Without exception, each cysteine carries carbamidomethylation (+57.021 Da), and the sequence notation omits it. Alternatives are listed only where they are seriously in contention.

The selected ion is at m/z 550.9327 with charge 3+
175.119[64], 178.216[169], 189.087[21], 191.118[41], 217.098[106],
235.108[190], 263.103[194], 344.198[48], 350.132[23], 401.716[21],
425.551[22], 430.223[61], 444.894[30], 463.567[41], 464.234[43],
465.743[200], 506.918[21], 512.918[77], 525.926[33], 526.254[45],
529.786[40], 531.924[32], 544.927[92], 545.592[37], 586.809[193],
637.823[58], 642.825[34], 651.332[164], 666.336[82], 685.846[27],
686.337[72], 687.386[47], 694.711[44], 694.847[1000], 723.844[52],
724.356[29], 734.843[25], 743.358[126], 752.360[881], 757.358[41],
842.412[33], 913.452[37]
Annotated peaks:
175.119	y1 +R
687.386	y5
344.198	y5²⁺
401.716	y6²⁺ +D
430.223	y7²⁺ +G
465.743	y8²⁺ +A
586.809	y9²⁺ +K[GG]
651.332	y10²⁺ +E
694.847	y11²⁺ +S
463.567	y11³⁺
752.360	y12²⁺ +D
263.103	b2 +FD
350.132	b3 +S
842.412	y7-NH3
913.452	y8-NH3
642.825	y10-NH3²⁺
685.846	y11-H2O²⁺
686.337	y11-NH3²⁺
743.358	y12-H2O²⁺
235.108	a2
544.927	p-H2O³⁺
Candidates, best first:
1. FDSEK[GG]AGDREVQR (0.99)
Modifications: a diglycine remnant of ubiquitin on K5 | Molecular formula: C67H107N23O26 | Matched intensity: 77% | Protein match: 26S proteasome regulatory subunit 6A (PSMC3, P17980) | Organism: Homo sapiens | Residues whose order the peaks leave open: R9-Q12

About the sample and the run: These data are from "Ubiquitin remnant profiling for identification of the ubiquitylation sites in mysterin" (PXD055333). Derived from Homo sapiens. Digestion was done with trypsin. Fragmentation by HCD; spectra measured on Orbitrap Fusion Lumos.